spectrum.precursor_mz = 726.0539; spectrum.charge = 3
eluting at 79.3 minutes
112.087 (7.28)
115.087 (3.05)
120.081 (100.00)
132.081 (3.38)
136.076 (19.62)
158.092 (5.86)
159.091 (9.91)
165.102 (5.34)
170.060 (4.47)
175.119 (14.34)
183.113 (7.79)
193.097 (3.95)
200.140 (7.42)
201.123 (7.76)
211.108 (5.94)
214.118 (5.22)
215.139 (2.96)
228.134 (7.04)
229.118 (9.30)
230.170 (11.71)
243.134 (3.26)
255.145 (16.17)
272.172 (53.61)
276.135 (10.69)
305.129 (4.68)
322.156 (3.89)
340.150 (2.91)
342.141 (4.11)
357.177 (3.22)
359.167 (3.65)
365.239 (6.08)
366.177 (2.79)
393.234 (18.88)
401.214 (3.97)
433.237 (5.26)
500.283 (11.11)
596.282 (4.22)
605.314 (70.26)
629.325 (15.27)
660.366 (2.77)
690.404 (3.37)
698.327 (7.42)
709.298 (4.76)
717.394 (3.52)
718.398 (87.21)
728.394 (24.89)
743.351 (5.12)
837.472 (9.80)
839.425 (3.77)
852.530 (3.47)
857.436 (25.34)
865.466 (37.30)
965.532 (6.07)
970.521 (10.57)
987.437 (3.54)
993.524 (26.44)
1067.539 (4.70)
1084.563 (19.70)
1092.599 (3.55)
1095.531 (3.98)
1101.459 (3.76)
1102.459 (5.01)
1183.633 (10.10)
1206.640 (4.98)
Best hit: [TMT6plex]-YPDLFQVNLEVEVEPR [99%]
Modified residues: a TMT 6/10/11-plex tag on the N-terminus | Formula: C97[13C]4H155N22[15N]O30 | Bonds covered: 14 of 15 | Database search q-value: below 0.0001 | Protein: Cyclin-G-associated kinase (GAK, O14976) | Position in protein: 697-712 | Organism: Homo sapiens | Residues whose order the peaks leave open: P2-D3
Peak assignments: 120.081 Imm-F; 718.398 b_4; 605.314 b_3; 272.172 y_2; 865.466 b_5; 993.524 b_6; 857.436 y_7; 728.394 y_6; 1084.563 y_9; 136.076 Imm-Y; 393.234 b_1; 255.145 y_2-17; 629.325 y_5; 175.119 y_1; 230.170 tag ion; 500.283 y_4; 276.135 int. FQ; 970.521 y_8; 1183.633 y_10; 837.472 a_5; 229.118 int. DL; 201.123 int. DL-28; 200.140 int. QV-28; 112.087 Imm-R-17; 228.134 int. QV; 365.239 a_1; 965.532 a_6; 158.092 y_1-17; 214.118 int. VN; 1206.640 b_8; 1067.539 y_9-17; 401.214 y_3; 839.425 y_7-18; 1092.599 b_7; 690.404 a_4; 243.134 int. LE; 357.177 int. NLE; 215.139 int. LE-28

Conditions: The sample derives from Homo sapiens. Recorded for this sample: strain: HEK293; material: cell lysate; treatment: anti-myc co-immunoprecipitation (PMP22 bait); extract: anti-myc immunoprecipitate; method: TMT 6-plex, MudPIT LC-MS/MS. Proteolysis was carried out with trypsin. The technique used to fragment the peptides was HCD.